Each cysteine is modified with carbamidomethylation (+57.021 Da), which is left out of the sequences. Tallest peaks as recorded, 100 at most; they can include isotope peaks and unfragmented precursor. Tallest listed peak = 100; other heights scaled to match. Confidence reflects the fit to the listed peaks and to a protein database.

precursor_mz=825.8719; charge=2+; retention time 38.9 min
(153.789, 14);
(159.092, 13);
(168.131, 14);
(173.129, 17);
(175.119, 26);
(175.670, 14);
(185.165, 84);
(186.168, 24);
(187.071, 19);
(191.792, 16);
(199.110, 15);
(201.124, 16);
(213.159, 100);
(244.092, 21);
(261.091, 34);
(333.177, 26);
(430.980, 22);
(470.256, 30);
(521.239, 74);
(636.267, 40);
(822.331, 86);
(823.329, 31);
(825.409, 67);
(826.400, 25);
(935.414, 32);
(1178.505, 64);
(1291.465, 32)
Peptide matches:
#1 IVMEGGELGEDGMGEK (90%)
PTMs: none; Molecular formula: C67H111N17O27S2; Theoretical neutral mass: 1649.7277 Da; Explained intensity: 67%; Bonds covered: 7 of 15; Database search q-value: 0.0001; Precursor neutral mass: 1649.729 Da
Peak assignments: a2 at 185.165, a2 isotope at 186.168, internal EG at 187.071, b2 at 213.159, internal EGG at 244.092, internal ME at 261.091, y3 at 333.177, y5 at 521.239, y6 at 636.267, y8 at 822.331, y8 isotope at 823.329, y9 at 935.414, y12 at 1178.505

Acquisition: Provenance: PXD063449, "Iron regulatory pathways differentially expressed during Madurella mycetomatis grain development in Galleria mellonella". Sample organism: Madurella mycetomatis. Experimental condition: strain: MM55; material: mycelia; treatment: iron limitation; time: 7 days; medium: iron-deplete yeast nitrogen base with glucose and glutamine, pH 6.5; extract: SDS lysate, FASP tryptic digest. Enzyme used for proteolysis: trypsin. Data were collected with HCD fragmentation on Q Exactive.